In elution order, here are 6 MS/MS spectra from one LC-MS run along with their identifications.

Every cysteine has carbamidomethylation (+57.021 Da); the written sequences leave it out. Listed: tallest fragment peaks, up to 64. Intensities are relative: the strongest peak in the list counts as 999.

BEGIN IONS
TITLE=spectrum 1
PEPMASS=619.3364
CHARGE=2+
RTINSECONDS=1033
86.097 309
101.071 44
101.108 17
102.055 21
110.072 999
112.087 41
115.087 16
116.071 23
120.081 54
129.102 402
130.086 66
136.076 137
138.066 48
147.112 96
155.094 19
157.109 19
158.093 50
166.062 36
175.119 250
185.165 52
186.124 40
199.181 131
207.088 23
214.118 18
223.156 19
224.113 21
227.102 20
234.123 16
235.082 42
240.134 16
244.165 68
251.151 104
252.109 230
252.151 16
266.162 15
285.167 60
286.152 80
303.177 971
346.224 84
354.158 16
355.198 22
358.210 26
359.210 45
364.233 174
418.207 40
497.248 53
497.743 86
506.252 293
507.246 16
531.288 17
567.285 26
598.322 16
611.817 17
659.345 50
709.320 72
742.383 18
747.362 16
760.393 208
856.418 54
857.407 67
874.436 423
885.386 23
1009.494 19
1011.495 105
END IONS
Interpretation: LLHNTQLDQR
Chance of being right: 99%
Formula: C52H88N18O17
Calculated monoisotopic mass: 1236.6575 Da
Source protein: Polyribonucleotide nucleotidyltransferase 1, mitochondrial (PNPT1, Q8TCS8)
Precursor neutral mass: 1236.658 Da
Peak annotations:
175.119  y1 +R
303.177  y2 +Q
418.207  y3 +D
531.288  y4 +L
659.345  y5 +Q
760.393  y6 +T
874.436  y7 +N
1011.495  y8 +H
506.252  y8^2
364.233  b3 +LLH
157.109  y1-18
158.093  y1-17
285.167  y2-18
286.152  y2-17
742.383  y6-18
856.418  y7-18
857.407  y7-17
497.248  y8-18^2
497.743  y8-17^2
346.224  b3-18
199.181  a2
223.156  internal LH-28
224.113  internal HN-28
251.151  internal LH
252.109  internal HN
86.097  imm L/I
101.071  imm Q
110.072  imm H
112.087  imm R-17

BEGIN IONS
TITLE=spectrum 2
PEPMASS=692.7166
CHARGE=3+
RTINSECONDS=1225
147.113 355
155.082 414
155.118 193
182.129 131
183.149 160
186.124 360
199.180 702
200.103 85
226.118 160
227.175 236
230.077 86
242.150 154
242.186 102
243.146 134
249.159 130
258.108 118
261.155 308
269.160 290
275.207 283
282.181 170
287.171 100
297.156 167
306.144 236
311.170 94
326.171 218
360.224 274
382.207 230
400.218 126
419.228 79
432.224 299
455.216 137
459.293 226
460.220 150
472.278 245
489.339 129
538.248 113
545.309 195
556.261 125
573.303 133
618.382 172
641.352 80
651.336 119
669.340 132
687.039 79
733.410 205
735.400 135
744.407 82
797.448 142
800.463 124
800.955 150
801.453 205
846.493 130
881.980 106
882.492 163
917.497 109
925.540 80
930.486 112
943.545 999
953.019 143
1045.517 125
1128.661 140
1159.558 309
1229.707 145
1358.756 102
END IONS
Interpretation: [Carbamyl]-KAAYLQETGKPLDETLKK
Chance of being right: 99%
Formula: C92H154N24O30
Calculated monoisotopic mass: 2075.1263 Da
Source protein: Annexin A1 (ANXA1, P04083)
Precursor neutral mass: 2075.128 Da
Peak annotations:
147.113  y1 +K
275.207  y2 +K
489.339  y4 +TL
618.382  y5 +E
733.410  y6 +D
846.493  y7 +L
943.545  y8 +P
472.278  y8^2
1128.661  y10 +GK
1229.707  y11 +T
1358.756  y12 +E
881.980  y15^2 +YLQ
917.497  y16^2 +A
953.019  y17^2 +A
243.146  b2 +[Carbamyl]-KA
925.540  y8-18
735.400  y13-17^2
226.118  b2-17
297.156  b3-17
460.220  b4-17
573.303  b5-17
687.039  prec-17^3
269.160  internal TGK-18
287.171  internal TGK
306.144  internal AAY
326.171  internal PLD
419.228  internal AAYL
455.216  internal PLDE
556.261  internal PLDET
669.340  internal PLDETL

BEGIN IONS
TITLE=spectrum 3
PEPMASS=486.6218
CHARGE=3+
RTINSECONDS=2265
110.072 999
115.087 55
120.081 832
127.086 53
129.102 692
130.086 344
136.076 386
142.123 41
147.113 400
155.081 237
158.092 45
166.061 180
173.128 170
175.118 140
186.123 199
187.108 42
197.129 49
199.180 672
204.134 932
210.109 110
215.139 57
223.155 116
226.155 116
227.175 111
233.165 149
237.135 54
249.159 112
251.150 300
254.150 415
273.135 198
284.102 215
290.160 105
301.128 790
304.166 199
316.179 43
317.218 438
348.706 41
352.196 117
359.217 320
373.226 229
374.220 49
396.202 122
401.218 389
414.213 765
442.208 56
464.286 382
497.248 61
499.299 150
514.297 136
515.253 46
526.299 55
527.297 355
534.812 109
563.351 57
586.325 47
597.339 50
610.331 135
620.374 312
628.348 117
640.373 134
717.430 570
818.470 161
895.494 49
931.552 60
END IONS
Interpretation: ILYHLTPGVFIGK
Chance of being right: 99%
Formula: C72H112N16O16
Calculated monoisotopic mass: 1456.8442 Da
Source protein: Periostin (POSTN, Q15063)
Precursor neutral mass: 1456.844 Da
Peak annotations:
147.113  y1 +K
204.134  y2 +G
317.218  y3 +I
464.286  y4 +F
563.351  y5 +V
620.374  y6 +G
717.430  y7 +P
359.217  y7^2
818.470  y8 +T
931.552  y9 +L
534.812  y10^2 +H
227.175  b2 +IL
527.297  b4 +YH
640.373  b5 +L
895.494  b8 +TPG
129.102  y1-18
130.086  y1-17
186.123  y2-18
187.108  y2-17
526.299  y10-17^2
199.180  a2
499.299  a4
127.086  internal PG-28
155.081  internal PG
197.129  internal LT-18
215.139  internal LT
223.155  internal HL-28
251.150  internal HL
254.150  internal PGV
273.135  internal YH-28
301.128  internal YH
304.166  internal GVF
352.196  internal HLT
401.218  internal PGVF
414.213  internal LYH
110.072  imm H
120.081  imm F
136.076  imm Y

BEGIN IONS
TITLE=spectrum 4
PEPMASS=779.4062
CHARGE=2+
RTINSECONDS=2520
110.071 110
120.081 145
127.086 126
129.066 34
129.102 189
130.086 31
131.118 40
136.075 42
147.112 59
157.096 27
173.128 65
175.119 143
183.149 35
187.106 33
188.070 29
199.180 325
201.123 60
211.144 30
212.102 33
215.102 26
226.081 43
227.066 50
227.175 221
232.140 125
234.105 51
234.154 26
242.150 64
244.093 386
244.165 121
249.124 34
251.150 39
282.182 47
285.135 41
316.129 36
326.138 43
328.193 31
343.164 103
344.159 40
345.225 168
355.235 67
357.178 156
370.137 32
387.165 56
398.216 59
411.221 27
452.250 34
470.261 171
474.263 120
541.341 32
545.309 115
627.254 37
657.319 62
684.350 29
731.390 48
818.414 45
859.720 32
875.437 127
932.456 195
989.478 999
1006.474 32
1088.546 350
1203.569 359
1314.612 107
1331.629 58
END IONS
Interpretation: LLQDVGGGSWAELGR
Chance of being right: 99%
Formula: C68H108N20O22
Calculated monoisotopic mass: 1556.7947 Da
Source protein: Copine-1 (CPNE1, Q99829)
Precursor neutral mass: 1556.798 Da
Peak annotations:
175.119  y1 +R
232.140  y2 +G
345.225  y3 +L
474.263  y4 +E
545.309  y5 +A
731.390  y6 +W
818.414  y7 +S
875.437  y8 +G
932.456  y9 +G
989.478  y10 +G
1088.546  y11 +V
1203.569  y12 +D
1331.629  y13 +Q
227.175  b2 +LL
355.235  b3 +Q
470.261  b4 +D
328.193  y3-17
1314.612  y13-17
657.319  y13-18^2
452.250  b4-18
199.180  a2
129.102  internal VG-28
157.096  internal VG
187.106  internal DV-28
215.102  internal DV
242.150  internal LQ
244.093  internal QD
357.178  internal LQD
387.165  internal WAE

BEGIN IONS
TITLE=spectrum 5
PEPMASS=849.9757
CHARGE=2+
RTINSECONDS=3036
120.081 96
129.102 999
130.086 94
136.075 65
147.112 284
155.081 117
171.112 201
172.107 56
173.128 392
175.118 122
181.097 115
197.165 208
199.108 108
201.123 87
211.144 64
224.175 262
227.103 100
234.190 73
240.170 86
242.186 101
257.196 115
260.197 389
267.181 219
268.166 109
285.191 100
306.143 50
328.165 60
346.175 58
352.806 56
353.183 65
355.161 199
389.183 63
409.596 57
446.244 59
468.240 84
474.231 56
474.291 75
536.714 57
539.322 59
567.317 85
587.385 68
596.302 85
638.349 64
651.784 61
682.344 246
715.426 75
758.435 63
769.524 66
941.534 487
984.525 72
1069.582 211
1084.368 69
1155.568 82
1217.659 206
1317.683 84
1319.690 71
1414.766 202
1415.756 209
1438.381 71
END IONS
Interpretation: [Carbamyl]-KLPTFGAPEQLVDLK
Chance of being right: 99%
Formula: C78H127N19O23
Calculated monoisotopic mass: 1697.9352 Da
Source protein: E3 ubiquitin/ISG15 ligase TRIM25 (TRIM25, Q14258)
Precursor neutral mass: 1697.937 Da
Peak annotations:
147.112  y1 +K
260.197  y2 +L
474.291  y4 +VD
587.385  y5 +L
715.426  y6 +Q
941.534  y8 +PE
1069.582  y10 +GA
1317.683  y12 +TF
1414.766  y13 +P
172.107  b1 +[Carbamyl]-K
285.191  b2 +L
984.525  b9
129.102  y1-18
130.086  y1-17
242.186  y2-18
267.181  b2-18
268.166  b2-17
257.196  a2
306.143  internal TFG
328.165  internal PTF-18
346.175  internal PTF
355.161  internal PEQ
474.231  internal PTFGA
682.344  internal PEQLVD
120.081  imm F

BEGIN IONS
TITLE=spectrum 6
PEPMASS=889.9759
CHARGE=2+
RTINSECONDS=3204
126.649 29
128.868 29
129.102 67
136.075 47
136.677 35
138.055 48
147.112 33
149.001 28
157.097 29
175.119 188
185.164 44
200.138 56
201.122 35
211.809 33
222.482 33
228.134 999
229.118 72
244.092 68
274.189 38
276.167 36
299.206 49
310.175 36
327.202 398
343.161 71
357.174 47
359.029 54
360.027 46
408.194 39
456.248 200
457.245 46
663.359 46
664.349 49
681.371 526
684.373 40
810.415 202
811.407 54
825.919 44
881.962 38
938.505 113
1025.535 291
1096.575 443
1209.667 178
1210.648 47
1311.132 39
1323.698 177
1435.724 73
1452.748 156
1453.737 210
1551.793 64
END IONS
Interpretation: [Carbamyl]-ALVENLASKEPFYVR
Chance of being right: 99%
Formula: C81H127N21O24
Calculated monoisotopic mass: 1777.9363 Da
Source protein: Unconventional myosin-Ig (MYO1G, B0I1T2)
Precursor neutral mass: 1777.937 Da
Peak annotations:
175.119  y1 +R
274.189  y2 +V
681.371  y5 +PFY
810.415  y6 +E
938.505  y7 +K
1025.535  y8 +S
1096.575  y9 +A
1209.667  y10 +L
1323.698  y11 +N
1452.748  y12 +E
1551.793  y13 +V
228.134  b2 +[Carbamyl]-AL
327.202  b3 +V
456.248  b4 +E
664.349  y5-17
1435.724  y12-17
200.138  a2
299.206  a3
201.122  internal VE-28
229.118  internal VE
244.092  internal EN
343.161  internal VEN
357.174  internal ENL
408.194  internal PFY
136.075  imm Y

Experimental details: Organism(s): Homo sapiens. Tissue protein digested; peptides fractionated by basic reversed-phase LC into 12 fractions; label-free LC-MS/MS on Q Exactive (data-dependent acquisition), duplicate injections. Conditions of this sample: material: lung tissue; clinical group: lung squamous cell carcinoma tumor; method: label-free LC-MS/MS, Q Exactive, basic reversed-phase fractionation; fraction: bRPLC fraction 03. The experiment used HCD for fragmentation.